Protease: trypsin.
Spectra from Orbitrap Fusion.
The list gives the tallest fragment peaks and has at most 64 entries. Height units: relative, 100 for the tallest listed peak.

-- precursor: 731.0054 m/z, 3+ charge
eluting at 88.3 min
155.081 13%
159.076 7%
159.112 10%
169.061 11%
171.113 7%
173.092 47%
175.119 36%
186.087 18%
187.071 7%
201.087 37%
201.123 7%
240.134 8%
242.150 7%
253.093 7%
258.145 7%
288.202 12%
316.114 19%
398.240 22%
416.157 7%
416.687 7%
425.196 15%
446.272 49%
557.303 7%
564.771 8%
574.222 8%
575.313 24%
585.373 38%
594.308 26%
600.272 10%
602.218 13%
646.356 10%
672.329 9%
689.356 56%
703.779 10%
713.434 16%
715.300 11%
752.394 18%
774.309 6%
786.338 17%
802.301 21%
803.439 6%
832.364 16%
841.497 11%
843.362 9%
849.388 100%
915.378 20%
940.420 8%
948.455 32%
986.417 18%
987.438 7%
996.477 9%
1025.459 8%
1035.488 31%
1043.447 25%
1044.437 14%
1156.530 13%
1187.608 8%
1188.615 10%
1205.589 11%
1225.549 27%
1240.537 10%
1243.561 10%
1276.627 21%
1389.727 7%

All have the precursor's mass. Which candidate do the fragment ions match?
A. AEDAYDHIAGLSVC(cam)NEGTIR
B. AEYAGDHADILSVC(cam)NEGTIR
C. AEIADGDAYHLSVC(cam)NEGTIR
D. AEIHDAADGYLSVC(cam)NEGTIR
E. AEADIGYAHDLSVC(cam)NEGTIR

Final answer: A, AEDAYDHIAGLSVC(cam)NEGTIR. For the b and y ions, the match counts are 20 for A, 13 for B, 13 for C, 13 for D and 13 for E.

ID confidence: 0.99
What each peak is:
mz,ion
175.119,y1
288.202,y2
446.272,y4
575.313,y5
689.356,y6
849.388,y7
425.196,y7²⁺
948.455,y8
1035.488,y9
1205.589,y11
1276.627,y12
1389.727,y13
201.087,b2
316.114,b3
802.301,b7
915.378,b8
986.417,b9
1043.447,b10
1156.530,b11
1243.561,b12
557.303,y5-H2O
672.329,y6-NH3
832.364,y7-NH3
416.687,y7-NH3²⁺
1225.549,b12-H2O
173.092,a2
774.309,a7
159.076,internal-GT
171.113,internal-GL
187.071,internal-DA
201.123,internal-LS
240.134,internal-GLS-H2O
242.150,internal-IAG
253.093,internal-DH
258.145,internal-GLS
416.157,internal-YDH